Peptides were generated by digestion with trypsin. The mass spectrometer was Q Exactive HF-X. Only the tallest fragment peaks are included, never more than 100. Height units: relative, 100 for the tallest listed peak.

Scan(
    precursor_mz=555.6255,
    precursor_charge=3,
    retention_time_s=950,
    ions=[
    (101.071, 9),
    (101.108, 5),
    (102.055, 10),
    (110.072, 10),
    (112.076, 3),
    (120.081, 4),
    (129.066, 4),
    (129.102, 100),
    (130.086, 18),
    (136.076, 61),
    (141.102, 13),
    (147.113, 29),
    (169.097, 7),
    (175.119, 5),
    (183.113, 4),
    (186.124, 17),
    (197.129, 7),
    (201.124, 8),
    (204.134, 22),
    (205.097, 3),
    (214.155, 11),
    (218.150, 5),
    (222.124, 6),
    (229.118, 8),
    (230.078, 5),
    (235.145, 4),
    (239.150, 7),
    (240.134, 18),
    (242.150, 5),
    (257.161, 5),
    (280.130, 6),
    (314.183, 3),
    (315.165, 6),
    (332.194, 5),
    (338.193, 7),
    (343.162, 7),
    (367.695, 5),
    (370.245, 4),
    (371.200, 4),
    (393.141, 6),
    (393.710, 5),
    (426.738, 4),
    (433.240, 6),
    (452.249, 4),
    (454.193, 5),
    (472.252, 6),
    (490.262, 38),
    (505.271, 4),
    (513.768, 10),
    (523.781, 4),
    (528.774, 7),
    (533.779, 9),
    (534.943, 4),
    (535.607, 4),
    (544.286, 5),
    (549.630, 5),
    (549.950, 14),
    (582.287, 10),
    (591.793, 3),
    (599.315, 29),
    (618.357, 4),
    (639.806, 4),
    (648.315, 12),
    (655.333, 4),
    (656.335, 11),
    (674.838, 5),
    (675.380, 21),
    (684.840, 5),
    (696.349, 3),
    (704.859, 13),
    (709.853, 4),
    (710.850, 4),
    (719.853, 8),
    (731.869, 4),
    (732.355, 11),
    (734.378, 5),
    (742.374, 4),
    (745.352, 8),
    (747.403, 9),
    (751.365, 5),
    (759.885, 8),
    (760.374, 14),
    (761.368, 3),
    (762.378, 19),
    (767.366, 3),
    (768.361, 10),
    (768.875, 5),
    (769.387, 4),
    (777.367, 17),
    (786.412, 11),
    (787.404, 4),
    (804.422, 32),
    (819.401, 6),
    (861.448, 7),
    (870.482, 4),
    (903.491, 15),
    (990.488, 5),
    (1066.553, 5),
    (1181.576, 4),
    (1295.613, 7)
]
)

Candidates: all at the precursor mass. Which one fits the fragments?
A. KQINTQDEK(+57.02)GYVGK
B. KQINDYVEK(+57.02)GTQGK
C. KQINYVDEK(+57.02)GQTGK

B
Count the b and y ions that match: 10 for A, 23 for B and 17 for C.

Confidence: fairly high, 90%
Ions assigned: 101.071 [Q immonium] | 101.108 [a1] | 102.055 [E immonium] | 120.081 [b2-H2O^2+] | 129.102 [y1-H2O] | 130.086 [y1-NH3] | 136.076 [Y immonium] | 147.113 [y1] | 186.124 [y2-H2O] | 201.124 [internal VE-CO] | 204.134 [y2] | 214.155 [internal QI-CO] | 229.118 [internal VE] | 230.078 [internal ND] | 239.150 [b2-H2O] | 240.134 [b2-NH3] | 242.150 [internal QI] | 257.161 [b2] | 314.183 [y3-H2O] | 315.165 [y3-NH3] | 332.194 [y3] | 338.193 [y6^2+] | 343.162 [internal IND] | 370.245 [b3] | 393.141 [internal NDY] | 393.710 [y7-H2O^2+] | 433.240 [y4] | 452.249 [y8^2+] | 472.252 [y5-H2O] | 490.262 [y5] | 533.779 [y9^2+] | 549.950 [prec-NH3^3+] | 582.287 [b5-NH3] | 599.315 [b5] | 639.806 [y11-NH3^2+] | 648.315 [y11^2+] | 675.380 [y6] | 696.349 [y12-NH3^2+] | 704.859 [y12^2+] | 745.352 [b6-NH3] | 751.365 [b13-NH3^2+] | 759.885 [b13^2+] | 760.374 [y13-NH3^2+] | 762.378 [b6] | 786.412 [y7-H2O] | 804.422 [y7] | 861.448 [b7] | 903.491 [y8] | 990.488 [b8] | 1066.553 [y9] | 1181.576 [y10] | 1295.613 [y11]